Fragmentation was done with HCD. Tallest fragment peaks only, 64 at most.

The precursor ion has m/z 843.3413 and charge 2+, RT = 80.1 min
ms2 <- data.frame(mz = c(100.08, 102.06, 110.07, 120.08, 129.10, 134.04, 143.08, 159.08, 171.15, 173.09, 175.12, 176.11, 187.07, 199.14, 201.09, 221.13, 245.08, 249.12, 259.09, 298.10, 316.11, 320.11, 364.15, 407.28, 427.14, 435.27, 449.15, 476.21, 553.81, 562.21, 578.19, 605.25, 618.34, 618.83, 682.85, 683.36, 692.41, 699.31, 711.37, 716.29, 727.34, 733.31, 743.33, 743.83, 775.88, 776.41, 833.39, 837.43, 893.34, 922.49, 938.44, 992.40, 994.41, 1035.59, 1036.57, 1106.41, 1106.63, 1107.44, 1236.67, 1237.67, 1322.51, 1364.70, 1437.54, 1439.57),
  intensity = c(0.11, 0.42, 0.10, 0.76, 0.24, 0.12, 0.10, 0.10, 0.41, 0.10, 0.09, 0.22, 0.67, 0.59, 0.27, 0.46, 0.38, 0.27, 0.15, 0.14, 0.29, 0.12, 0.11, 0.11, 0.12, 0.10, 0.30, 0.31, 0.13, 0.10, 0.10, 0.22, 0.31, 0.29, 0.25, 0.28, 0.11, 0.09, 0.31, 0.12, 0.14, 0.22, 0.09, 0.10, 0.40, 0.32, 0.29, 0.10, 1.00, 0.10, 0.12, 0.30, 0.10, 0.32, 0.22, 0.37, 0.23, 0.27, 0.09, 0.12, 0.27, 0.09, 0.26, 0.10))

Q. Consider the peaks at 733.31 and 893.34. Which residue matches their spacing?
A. The residue matching the gap of 160.03 is cysteine (C) with carbamidomethylation, residue mass 160.03.

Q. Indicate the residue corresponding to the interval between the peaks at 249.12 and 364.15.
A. The gap is 115.03, which matches aspartate (D), residue mass 115.03.

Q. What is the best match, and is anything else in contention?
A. FTDSENVC(cam)QERDAD (confidence 0.99)

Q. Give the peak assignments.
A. y7 = 893.34; immonium F = 120.08; y2-H2O = 187.07; a2 = 221.13; immonium E = 102.06; y4 = 476.21; y8 = 992.40; b2 = 249.12; y11 = 1322.51; y12 = 1437.54; y6 = 733.31; y5 = 605.25; y1 = 134.04; y3 = 320.11; y6-NH3 = 716.29; b3 = 364.15; b5-H2O = 562.21

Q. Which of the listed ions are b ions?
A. b2 and b3.